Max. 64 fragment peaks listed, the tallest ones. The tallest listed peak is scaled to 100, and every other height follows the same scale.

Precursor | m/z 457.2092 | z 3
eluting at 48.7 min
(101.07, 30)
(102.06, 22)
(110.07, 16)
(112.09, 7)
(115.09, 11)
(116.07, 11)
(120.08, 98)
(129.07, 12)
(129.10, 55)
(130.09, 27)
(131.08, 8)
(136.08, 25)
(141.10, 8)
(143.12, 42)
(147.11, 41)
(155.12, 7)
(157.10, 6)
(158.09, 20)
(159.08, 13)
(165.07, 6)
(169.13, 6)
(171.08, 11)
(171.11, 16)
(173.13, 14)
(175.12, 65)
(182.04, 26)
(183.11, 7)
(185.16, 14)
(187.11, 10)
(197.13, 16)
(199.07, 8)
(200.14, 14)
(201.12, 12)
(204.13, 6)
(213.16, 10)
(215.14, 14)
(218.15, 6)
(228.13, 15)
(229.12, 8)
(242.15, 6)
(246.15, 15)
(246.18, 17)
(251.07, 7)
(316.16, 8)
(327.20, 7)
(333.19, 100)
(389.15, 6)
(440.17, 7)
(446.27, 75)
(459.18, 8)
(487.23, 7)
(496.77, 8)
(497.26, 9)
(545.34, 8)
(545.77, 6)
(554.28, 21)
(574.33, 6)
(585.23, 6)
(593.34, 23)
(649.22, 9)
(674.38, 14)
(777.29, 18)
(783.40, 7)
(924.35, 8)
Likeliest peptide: DM[Oxidation]DRDQFLSAR [99%]
Mods: oxidation on M2
Molecular formula: C55H88N18O21S
Intensity explained: 52%
Backbone bonds with an ion: 8 of 10
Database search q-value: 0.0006
From protein: ATP-dependent Clp protease proteolytic subunit (clpP, P56317)
Order taken from the database: D1-M2, R4-D5
Annotated peaks:
mz,ion
175.12,y1
246.15,y2
333.19,y3
446.27,y4
593.34,y5
496.77,y8^2
554.28,y9^2
649.22,b5
777.29,b6
389.15,b6^2
924.35,b7
158.09,y1-17
316.16,y3-17
545.77,y9-17^2
199.07,b2-64
585.23,b5-64
131.08,internal-SA-28
159.08,internal-SA
173.13,internal-LS-28
183.11,internal-LS-18
201.12,internal-LS
101.07,Q immonium
112.09,R-17 immonium
120.08,F immonium
497.26,y8^2 isotope

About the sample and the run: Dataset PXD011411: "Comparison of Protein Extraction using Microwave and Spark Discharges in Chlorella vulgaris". The sample material stems from Chlorella vulgaris. Conditions of this sample: material: whole cells; treatment: spark discharge; extract: pellet; time: directly processed. Proteins were cut into peptides with trypsin. Fragment spectra were generated by HCD and measured on Q Exactive.